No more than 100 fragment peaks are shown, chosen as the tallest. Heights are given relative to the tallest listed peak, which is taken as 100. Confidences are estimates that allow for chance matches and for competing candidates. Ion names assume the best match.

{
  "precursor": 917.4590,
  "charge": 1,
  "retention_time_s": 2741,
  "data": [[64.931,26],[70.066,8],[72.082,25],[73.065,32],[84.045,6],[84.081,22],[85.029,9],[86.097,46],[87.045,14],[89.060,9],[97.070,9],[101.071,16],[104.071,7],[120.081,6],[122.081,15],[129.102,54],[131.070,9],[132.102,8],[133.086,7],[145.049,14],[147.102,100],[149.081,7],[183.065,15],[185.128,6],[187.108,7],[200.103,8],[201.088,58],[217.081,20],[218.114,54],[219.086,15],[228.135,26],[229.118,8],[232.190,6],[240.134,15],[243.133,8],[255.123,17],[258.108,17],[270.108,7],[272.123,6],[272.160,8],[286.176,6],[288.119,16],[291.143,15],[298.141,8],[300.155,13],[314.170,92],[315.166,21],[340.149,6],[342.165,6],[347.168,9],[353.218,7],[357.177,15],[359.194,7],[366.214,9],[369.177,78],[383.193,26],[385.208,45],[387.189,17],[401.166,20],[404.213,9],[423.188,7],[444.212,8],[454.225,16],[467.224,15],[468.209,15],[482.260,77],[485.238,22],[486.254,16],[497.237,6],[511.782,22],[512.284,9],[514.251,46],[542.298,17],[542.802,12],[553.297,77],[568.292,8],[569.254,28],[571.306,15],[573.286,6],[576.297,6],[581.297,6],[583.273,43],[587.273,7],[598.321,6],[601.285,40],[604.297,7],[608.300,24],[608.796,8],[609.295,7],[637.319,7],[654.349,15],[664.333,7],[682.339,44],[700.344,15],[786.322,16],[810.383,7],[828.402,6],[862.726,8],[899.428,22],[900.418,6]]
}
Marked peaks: b3 314.170 | b2 201.088 | y2 218.114 | b5 514.251 | Imm-L/I 86.097 | b4 385.208 | b7-18 682.339 | b6-18 583.273 | b6 601.285 | Imm-V 72.082 | int. SVQ 315.166 | y4-17 387.189 | a5 486.254 | int. AES 288.119 | Imm-Q 101.071 | b7 700.344 | y4 404.213 | y2-18 200.103 | int. ESVQ 444.212 | y6-17 587.273 | int. AES-18 270.108 | y6 604.297 | a3 286.176 | Imm-E-18 84.045 | a6 573.286 | b8 828.402 | precursor-17 900.418
Candidate: AEIAESVQA, very strong, 98%
Elemental formula: C38H64N10O16; Calculated monoisotopic mass: 916.4502 Da; Precursor mass error: +1.7 ppm; Intensity explained: 35%; Bond coverage: 7 of 8; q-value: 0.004; Protein: Alpha- and gamma-adaptin-binding protein p34 (AAGAB, Q6PD74); Species: Homo sapiens; Measured neutral mass: 916.452 Da; Order not shown by the fragments: A1-E2

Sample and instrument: Sample: Homo sapiens. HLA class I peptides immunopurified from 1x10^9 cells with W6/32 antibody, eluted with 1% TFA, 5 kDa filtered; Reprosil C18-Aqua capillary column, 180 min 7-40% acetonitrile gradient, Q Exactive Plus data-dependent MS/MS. Sample details: strain: HMy2.C1R transfected with HLA-B*40:02; material: B lymphoblastoid cells; extract: HLA class I-bound peptides (W6/32 immunoaffinity, acid elution). The peptides were measured without protease digestion. The data were collected using HCD fragmentation.